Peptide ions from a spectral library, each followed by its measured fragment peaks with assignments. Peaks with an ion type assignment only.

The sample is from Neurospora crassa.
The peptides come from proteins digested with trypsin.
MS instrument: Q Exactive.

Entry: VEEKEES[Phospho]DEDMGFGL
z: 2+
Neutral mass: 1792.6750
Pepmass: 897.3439
# mz	rel. int.	Ion
102.06	0.06	immonium E
104.05	0.14	immonium M
120.08	1.00	immonium F
132.10	0.12	y1
177.10	0.23	GF-CO internal
189.07	0.03	MG internal
189.12	0.27	y2
201.12	0.15	a2
205.10	0.22	GF internal
219.08	0.03	DM-CO internal
229.12	0.16	b2
240.13	0.09	EK-H2O internal
241.08	0.03	EE-H2O internal
247.07	0.03	DM internal
258.14	0.04	EK internal
259.09	0.04	EE internal
262.12	0.06	GFG internal
304.10	0.04	DMG internal
336.19	0.06	y3
358.16	0.04	b3
375.20	0.07	y4-H2O
615.31	0.05	b5
744.34	0.03	b6
1172.46	0.05	b10-H3PO4
1360.54	0.03	b12-H3PO4
//
Assignment confidence: 99%